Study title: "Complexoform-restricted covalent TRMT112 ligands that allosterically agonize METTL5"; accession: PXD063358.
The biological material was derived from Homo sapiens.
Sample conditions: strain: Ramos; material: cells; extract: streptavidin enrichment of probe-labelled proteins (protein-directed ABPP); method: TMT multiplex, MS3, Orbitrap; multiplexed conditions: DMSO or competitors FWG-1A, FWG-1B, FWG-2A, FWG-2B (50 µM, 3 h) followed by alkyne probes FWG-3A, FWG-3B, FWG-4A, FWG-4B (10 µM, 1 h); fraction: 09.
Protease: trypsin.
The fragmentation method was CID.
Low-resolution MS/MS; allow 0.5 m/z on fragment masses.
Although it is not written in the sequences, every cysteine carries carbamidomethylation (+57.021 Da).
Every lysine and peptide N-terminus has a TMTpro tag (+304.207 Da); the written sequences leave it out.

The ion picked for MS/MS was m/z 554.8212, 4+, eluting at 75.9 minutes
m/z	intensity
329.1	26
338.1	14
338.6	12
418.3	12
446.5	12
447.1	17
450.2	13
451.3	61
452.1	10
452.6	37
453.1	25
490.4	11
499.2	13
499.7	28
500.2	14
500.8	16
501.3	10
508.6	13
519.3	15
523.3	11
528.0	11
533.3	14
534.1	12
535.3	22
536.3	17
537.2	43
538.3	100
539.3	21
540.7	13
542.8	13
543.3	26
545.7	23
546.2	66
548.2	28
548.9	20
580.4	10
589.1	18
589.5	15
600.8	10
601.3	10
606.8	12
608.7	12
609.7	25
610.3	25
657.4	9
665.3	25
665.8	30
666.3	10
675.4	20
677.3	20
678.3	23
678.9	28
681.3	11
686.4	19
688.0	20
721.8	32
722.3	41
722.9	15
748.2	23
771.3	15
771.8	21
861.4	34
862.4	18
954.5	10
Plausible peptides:
1) GGEEALHAFLLVHSK | 99%
Mods: only the fixed ones
Calculated mass: 2215.2610 Da
Share of listed intensity explained: 42%
Cleavages seen: 12 of 14
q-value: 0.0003
From protein: BLOC-3 complex member HPS1 (HPS1, Q92902)
Location: 202-216
Species: Homo sapiens
Observed mass: 2215.256 Da
Order not fixed by the main ion series: G1-E3
Annotated peaks: y1 (451.3); y2 (538.3); y3 (675.4); y8++ (609.7); y9++ (678.3); y9+++ (452.6); b3 (548.2); b4 (677.3); b5 (748.2); b6 (861.4); b7++ (499.7); b8++ (535.3); b9++ (608.7); b10++ (665.8); b11++ (722.3); b12++ (771.3); y1 iso1 (452.1); y2 iso1 (539.3); b6 iso1 (862.4)